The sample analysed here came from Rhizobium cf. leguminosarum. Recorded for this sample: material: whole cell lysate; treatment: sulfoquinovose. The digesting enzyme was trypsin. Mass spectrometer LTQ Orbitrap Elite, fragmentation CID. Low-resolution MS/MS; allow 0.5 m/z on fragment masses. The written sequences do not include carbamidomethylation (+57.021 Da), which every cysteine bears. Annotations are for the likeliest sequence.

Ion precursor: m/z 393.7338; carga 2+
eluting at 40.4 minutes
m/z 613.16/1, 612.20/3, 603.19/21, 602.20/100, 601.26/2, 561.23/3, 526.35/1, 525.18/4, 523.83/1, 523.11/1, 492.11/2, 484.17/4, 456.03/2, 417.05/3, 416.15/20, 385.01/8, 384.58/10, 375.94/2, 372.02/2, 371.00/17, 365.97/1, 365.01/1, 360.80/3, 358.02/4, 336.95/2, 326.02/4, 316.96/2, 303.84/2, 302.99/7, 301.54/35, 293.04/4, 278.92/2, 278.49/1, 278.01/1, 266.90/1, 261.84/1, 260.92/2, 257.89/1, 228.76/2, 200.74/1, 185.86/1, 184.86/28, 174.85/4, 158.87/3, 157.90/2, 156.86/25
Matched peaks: 156.86: y1-18 or a2, 158.87: W immonium, 174.85: y1, 184.86: b2, 301.54: y5^2, 302.99: y3, 371.00: b3, 372.02: b3 M+1, 384.58: precursor-18^2, 416.15: y4, 417.05: y4 M+1, 484.17: b4, 602.20: y5, 603.19: y5 M+1, 612.20: b6, 613.16: b6 M+1
Possible peptides:
- LAWLAGR [fairly confident, 90%]
Mods: none | Theoretical neutral mass: 785.4548 Da | Mass error: -2.2 ppm | Share of listed intensity explained: 81% | Backbone bonds with an ion: 4 of 6 | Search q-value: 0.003 | Protein match: Glutathione S-transferase (GGE66_001938, A0A7W9ZR80)